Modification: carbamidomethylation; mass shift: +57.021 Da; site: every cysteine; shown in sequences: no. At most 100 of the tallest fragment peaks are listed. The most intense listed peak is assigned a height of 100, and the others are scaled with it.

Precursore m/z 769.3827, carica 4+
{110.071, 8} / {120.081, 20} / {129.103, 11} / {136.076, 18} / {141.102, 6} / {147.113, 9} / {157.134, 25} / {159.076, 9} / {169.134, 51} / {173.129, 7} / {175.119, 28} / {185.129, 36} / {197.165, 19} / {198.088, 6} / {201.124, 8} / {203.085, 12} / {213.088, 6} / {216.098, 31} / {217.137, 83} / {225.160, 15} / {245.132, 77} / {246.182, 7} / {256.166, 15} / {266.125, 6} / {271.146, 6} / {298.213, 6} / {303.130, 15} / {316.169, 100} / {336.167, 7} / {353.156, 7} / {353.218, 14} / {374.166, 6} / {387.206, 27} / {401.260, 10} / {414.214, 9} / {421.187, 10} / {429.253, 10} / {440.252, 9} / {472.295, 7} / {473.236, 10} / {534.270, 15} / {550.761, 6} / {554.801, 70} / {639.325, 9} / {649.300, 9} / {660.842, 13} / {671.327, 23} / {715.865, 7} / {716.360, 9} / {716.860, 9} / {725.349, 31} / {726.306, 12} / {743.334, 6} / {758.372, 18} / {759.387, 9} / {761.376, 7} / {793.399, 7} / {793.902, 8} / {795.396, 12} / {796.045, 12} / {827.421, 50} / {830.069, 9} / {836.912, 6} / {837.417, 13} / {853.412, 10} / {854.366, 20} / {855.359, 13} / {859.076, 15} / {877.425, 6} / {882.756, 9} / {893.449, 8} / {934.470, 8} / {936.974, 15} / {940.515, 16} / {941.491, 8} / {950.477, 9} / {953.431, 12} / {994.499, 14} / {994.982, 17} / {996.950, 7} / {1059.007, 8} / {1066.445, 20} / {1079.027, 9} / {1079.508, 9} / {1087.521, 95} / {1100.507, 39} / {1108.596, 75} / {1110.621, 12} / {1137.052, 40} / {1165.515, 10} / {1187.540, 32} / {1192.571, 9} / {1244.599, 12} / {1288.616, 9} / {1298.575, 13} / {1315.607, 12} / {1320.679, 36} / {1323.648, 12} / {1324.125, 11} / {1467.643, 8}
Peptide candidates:
1. IMALASSQVGEDSLSHQPDPAIGVHLMDR, confident
PTMs: none
Formula: C130H212N38O44S2
Monoisotopic mass: 3073.4961 Da
Precursor error: +1.8 ppm
Matched intensity: 64%
Cleavages seen: 19 of 28
Protein match: GPI-anchor transamidase (PIGK, Q92643)
Observed mass: 3073.502 Da
Order not shown by the fragments: I1-M2, S7-Q8, E11-D12, H16-Q17, P18-D19, P20-I22, G23-V24, M27-D28
Peak annotations:
* 110.07 = imm H
* 157.13 = AL-CO internal
* 159.08 = AS internal
* 173.13 = SL-CO internal
* 175.12 = y1
* 185.13 = AL internal
* 198.09 = SQ-H2O internal
* 201.12 = SL internal
* 203.09 = MA internal
* 213.09 = PD internal
* 216.10 = SQ internal
* 217.14 = a2
* 245.13 = b2
* 256.17 = ALA internal
* 266.13 = HQ internal
* 303.13 = SSQ internal
* 316.17 = b3
* 336.17 = y5^2
* 353.16 = SHQ internal
* 374.17 = ASSQ internal
* 387.21 = MALA internal
* 401.26 = a4
* 414.21 = y7^2
* 421.19 = y3
* 429.25 = b4
* 534.27 = y4
* 554.80 = y10^2
* 660.84 = y12^2
* 671.33 = y5
* 715.87 = y13-H2O^2
* 716.36 = y13-NH3^2
* 716.86 = y13-NH3^2 isotope
* 725.35 = y20^3
* 758.37 = y21^3
* 793.40 = y14^2
* 793.90 = y14^2 isotope
* 827.42 = y7
* 830.07 = y23^3
* 836.91 = y15^2
* 859.08 = y24^3
* 882.76 = y25^3
* 893.45 = y16^2
* 936.97 = y17^2
* 1059.01 = y19^2
* 1087.52 = y20^2
* 1108.60 = y10
* 1137.05 = y21^2
* 1192.57 = y22-NH3^2
* 1244.60 = y23^2
* 1320.68 = y12

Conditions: The sample was obtained from Homo sapiens. Fragmentation method: HCD.